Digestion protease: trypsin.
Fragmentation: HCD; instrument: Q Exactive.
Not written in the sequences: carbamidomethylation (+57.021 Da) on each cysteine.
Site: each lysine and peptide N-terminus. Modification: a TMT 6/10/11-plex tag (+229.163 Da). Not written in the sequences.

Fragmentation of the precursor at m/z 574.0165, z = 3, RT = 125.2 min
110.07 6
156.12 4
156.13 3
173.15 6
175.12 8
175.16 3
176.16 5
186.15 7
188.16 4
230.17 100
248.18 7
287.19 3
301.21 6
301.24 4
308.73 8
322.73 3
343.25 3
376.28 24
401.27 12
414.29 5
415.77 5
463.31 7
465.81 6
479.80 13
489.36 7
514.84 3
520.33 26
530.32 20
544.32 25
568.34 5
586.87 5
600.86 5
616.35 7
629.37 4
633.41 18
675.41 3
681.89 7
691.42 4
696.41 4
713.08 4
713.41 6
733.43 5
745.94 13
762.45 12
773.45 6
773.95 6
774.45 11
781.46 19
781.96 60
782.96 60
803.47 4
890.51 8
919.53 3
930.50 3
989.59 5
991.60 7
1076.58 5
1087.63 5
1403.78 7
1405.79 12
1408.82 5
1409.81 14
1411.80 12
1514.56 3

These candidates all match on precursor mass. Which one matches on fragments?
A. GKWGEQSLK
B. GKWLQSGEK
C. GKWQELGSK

Which one? C, GKWQELGSK. Matched b and y ions by option: 8 for A, 6 for B and 15 for C.

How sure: 99%
Matched peaks:
- whole tag, 230.17
- y3, 520.33
- b5++, 544.32
- y1, 376.28
- y4, 633.41
- b4++, 479.80
- y5, 762.45
- y6, 890.51
- y2, 463.31
- b3++, 415.77
- b6++, 600.86
- y7, 1076.58
- b5, 1087.63
- p-NH3+++, 568.34
- b7++, 629.37
- b2++, 322.73
- b1, 287.19